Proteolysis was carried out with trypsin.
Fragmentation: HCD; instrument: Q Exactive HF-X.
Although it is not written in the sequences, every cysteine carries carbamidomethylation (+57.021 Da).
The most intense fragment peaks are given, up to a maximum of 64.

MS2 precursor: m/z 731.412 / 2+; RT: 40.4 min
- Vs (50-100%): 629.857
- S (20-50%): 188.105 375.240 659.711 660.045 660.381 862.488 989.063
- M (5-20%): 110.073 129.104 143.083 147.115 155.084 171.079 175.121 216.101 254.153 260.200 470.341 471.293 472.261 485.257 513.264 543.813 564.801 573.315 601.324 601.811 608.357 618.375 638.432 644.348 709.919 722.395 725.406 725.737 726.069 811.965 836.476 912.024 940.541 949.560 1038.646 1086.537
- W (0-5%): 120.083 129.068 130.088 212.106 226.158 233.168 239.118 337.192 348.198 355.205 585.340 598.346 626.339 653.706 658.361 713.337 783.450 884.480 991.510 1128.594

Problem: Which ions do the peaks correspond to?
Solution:
110.07 → imm H
120.08 → imm F
129.10 → y1-H2O
130.09 → y1-NH3
147.12 → y1
233.17 → a2
260.20 → y2
348.20 → a3
471.29 → y4
543.81 → y9++
598.35 → a5
601.32 → y10++
601.81 → b10++
608.36 → y5
626.34 → b5
658.36 → b11++
722.40 → p-H2O++
725.41 → b6
836.48 → y7
949.56 → y8
991.51 → b8

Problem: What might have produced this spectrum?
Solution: FLDHIVEHPNLK
Match confidence: 90%

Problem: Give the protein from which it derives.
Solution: Alpha-keto-acid decarboxylase (CKN69_04060, A0A7Z8D0E1, Carnobacterium divergens), residues 31 to 42 (shared; other genes: 1).

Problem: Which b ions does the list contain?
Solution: b5, b6, b8, b10 and b11.